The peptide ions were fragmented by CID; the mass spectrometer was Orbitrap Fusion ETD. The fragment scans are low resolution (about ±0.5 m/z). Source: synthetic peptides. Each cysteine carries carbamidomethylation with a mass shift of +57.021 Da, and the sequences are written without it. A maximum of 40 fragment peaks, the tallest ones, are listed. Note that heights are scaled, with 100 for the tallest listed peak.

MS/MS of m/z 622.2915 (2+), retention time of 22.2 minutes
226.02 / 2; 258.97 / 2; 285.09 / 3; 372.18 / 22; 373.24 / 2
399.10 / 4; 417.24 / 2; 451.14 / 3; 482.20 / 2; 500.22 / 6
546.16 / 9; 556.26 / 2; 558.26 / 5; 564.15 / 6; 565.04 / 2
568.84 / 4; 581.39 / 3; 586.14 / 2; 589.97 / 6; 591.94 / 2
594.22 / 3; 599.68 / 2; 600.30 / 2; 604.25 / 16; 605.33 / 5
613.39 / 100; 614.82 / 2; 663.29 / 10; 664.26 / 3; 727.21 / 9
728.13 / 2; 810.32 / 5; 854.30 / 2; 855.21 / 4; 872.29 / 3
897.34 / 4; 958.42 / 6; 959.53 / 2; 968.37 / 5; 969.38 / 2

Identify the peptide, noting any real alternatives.
#1 QM[Oxidation]ASFYQPQK, probability 99%

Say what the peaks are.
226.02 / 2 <none>; 258.97 / 2 <b2-NH3>; 285.09 / 3 <none>; 372.18 / 22 <y3>; 373.24 / 2 <y3 isotope>
399.10 / 4 <none>; 417.24 / 2 <none>; 451.14 / 3 <none>; 482.20 / 2 <y4-H2O>; 500.22 / 6 <y4>
546.16 / 9 <none>; 556.26 / 2 <none>; 558.26 / 5 <y9++>; 564.15 / 6 <b5-NH3>; 565.04 / 2 <b5-NH3 isotope>
568.84 / 4 <none>; 581.39 / 3 <none>; 586.14 / 2 <none>; 589.97 / 6 <none>; 591.94 / 2 <none>
594.22 / 3 <none>; 599.68 / 2 <none>; 600.30 / 2 <none>; 604.25 / 16 <none>; 605.33 / 5 <none>
613.39 / 100 <precursor-H2O++>; 614.82 / 2 <none>; 663.29 / 10 <y5>; 664.26 / 3 <y5 isotope>; 727.21 / 9 <b6-NH3>
728.13 / 2 <b6-NH3 isotope>; 810.32 / 5 <y6>; 854.30 / 2 <b7-H2O>; 855.21 / 4 <b7-NH3>; 872.29 / 3 <b7>
897.34 / 4 <y7>; 958.42 / 6 <none>; 959.53 / 2 <none>; 968.37 / 5 <y8>; 969.38 / 2 <b8>

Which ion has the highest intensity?
The ion precursor-H2O++ gives the peak at m/z 613.39; it corresponds to the whole peptide after loss of water.

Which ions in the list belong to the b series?
b7 and b8.

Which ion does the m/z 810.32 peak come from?
The peak at m/z 810.32 is y6: the last 6 residues (FYQPQK), charge 1+.

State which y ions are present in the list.
y3, y4, y5, y6, y7, y8 and y9.